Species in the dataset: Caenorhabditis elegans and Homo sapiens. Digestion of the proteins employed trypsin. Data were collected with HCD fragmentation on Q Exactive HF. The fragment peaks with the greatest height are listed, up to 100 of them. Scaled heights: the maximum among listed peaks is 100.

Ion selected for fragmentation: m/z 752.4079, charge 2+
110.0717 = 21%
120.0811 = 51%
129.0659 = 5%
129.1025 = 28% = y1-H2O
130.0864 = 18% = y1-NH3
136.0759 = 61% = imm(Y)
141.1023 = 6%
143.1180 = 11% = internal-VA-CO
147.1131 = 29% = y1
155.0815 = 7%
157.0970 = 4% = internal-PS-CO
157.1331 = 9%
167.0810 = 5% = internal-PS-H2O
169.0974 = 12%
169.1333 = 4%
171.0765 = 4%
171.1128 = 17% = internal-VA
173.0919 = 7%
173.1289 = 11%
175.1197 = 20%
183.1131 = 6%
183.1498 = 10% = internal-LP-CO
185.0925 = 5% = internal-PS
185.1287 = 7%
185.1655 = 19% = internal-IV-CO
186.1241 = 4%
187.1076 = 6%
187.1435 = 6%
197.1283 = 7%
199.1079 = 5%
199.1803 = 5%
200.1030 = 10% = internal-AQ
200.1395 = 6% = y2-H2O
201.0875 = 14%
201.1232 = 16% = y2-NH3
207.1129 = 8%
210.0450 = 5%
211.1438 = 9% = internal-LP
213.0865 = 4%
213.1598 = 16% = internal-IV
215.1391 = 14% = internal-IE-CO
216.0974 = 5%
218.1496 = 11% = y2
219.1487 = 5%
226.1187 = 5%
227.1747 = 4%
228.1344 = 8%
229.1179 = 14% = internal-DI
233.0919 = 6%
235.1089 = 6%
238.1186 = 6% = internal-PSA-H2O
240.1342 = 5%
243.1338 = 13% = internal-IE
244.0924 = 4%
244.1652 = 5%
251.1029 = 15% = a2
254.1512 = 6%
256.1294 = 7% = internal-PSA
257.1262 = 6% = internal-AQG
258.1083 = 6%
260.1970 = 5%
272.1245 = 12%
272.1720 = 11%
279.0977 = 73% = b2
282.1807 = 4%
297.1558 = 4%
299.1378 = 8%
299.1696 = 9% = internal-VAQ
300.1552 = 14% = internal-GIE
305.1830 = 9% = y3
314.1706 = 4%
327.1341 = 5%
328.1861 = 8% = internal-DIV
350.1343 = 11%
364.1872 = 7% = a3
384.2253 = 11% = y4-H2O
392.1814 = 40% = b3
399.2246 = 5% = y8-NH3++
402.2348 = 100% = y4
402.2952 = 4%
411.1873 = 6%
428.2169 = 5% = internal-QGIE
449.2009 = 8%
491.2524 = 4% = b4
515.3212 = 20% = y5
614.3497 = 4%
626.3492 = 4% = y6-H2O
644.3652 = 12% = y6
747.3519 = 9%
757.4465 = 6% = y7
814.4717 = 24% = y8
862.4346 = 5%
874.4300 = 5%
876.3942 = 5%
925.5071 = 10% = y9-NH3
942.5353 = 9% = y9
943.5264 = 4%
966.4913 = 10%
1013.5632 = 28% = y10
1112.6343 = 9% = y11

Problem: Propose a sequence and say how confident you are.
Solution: YDIVAQGIELPSAK, probability 99%

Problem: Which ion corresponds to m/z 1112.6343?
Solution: What appears at m/z 1112.6343 is y11, namely the last 11 residues (VAQGIELPSAK), charge 1+.

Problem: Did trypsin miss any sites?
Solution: No missed sites.